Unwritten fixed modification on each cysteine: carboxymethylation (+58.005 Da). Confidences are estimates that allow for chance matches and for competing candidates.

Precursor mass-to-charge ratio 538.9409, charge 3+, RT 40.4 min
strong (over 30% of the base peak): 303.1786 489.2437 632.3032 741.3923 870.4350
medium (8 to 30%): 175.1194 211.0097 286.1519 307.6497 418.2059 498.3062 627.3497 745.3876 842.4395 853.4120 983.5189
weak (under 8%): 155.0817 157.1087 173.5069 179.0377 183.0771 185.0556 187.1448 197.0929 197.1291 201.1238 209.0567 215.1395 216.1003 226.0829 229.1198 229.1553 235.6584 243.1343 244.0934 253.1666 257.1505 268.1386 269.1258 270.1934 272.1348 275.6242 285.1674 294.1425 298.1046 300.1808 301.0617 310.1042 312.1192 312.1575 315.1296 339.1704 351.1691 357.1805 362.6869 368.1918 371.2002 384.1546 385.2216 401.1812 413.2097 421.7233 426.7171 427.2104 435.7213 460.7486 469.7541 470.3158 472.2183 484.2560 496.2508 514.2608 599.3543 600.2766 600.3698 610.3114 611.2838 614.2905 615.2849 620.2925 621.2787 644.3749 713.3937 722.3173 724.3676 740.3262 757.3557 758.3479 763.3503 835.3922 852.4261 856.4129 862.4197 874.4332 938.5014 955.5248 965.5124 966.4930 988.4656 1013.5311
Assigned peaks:
y1 +R 175.1194
y2 +Q 303.1786
y3 +D 418.2059
y4 +A 489.2437
y5 +E(+14.02) 632.3032
y6 +L 745.3876
y7 +E 874.4332
y8 +N 988.4656
b2 +IR 270.1934
b3 +D 385.2216
b4 +L 498.3062
b5 +E 627.3497
b6 +N 741.3923
b6^2 371.2002
b7 +E 870.4350
b7^2 435.7213
b8 +L 983.5189
y1-18 157.1087
y2-18 285.1674
y2-17 286.1519
y3-17 401.1812
y4-17 472.2183
y5-18 614.2905
y5-18^2 307.6497
y7-18 856.4129
b2-17 253.1666
b3-17 368.1918
b6-17 724.3676
b6-17^2 362.6869
b7-18 852.4261
b7-17 853.4120
b7-18^2 426.7171
b7-17^2 427.2104
b8-18 965.5124
b8-17 966.4930
a5 599.3543
a6 713.3937
a7 842.4395
a8 955.5248
int DL-28 201.1238
int LE-28 215.1395
int EN-28 216.1003
int EN-18 226.0829
int DL 229.1198
int LE(+14.02)-28 229.1553
int LE 243.1343
int EN 244.0934
int LE(+14.02) 257.1505
int RD 272.1348
int ADQ 315.1296
int LEN-18 339.1704
int LEN 357.1805
int RDLE 514.2608
Match: IRDLENELE(+14.02)ADQR (0.90)
Modifications: methylation on E9
Cleavages seen: 11 of 12
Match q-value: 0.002
Source protein: Paramyosin (MEDL_24660, A0A8S3RM96)
Residues: 746-758
Protein's organism: Mytilus edulis
Observed mass: 1613.801 Da
Residues whose order the peaks leave open: I1-R2

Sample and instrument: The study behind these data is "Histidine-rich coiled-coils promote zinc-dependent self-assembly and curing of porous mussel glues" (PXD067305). The biological material was derived from Mytilus edulis. The study examines a histidine-rich mussel foot protein (mefp-12) and its role in zinc-dependent assembly and curing of mussel adhesive plaques. Gel bands of mussel glue proteins were analysed by proteomics to identify proteins. Gel bands reduced with DTT, alkylated with iodoacetic acid, trypsin digested; nano-LC on Acclaim PepMap C18, 3 h 2-35% acetonitrile gradient; Orbitrap Fusion, MS1 120,000 resolution, HCD MS2 at top speed. The sample was digested using trypsin. Mass spectrometer used: Orbitrap Fusion.